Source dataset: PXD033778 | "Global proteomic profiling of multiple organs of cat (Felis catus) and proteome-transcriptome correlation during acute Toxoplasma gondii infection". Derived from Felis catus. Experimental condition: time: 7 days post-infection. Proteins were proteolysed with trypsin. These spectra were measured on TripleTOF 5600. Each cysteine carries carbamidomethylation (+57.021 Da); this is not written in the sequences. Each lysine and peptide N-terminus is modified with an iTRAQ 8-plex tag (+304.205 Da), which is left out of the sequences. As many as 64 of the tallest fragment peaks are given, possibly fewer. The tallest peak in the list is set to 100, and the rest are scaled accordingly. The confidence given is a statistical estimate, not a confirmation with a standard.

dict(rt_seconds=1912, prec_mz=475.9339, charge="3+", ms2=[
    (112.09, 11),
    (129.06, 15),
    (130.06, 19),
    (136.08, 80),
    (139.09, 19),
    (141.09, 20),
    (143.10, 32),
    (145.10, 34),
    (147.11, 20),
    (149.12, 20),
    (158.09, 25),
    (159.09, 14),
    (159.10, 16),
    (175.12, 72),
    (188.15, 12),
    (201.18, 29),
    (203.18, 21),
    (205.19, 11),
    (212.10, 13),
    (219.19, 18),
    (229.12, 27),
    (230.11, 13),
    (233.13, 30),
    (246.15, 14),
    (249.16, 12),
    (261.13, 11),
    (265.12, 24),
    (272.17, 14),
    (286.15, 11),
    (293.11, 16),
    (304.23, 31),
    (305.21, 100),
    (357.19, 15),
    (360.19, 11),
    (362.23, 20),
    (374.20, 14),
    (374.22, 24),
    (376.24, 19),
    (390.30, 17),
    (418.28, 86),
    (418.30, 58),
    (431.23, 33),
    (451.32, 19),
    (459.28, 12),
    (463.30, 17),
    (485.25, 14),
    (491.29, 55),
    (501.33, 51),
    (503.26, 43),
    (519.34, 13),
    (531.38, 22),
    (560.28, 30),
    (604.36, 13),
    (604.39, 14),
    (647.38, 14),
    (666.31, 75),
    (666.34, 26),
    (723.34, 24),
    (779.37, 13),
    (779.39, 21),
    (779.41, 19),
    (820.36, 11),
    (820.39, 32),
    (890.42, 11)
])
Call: LTQLYEQAR
Match confidence: 0.99
Could also be: none found
Mods: only the fixed ones | Chemical formula: C56[13C]7H104N17[15N]O19 | Intensity explained: 39% | Protein: PH domain-containing protein (FERMT3, A0ABI8AMF2) | Taxon: Felis catus
Ions assigned: imm(R-NH3) 112.09 | imm(Y) 136.08 | y1-NH3 158.09 | y1 175.12 | y2 246.15 | whole tag 305.21 | y3-NH3 357.19 | y3 374.22 | a1 390.30 | b1 418.30 | y4-H2O 485.25 | b2-H2O 501.33 | y4 503.26 | b2 519.34 | y5 666.31 | y6 779.41 | y7-NH3 890.42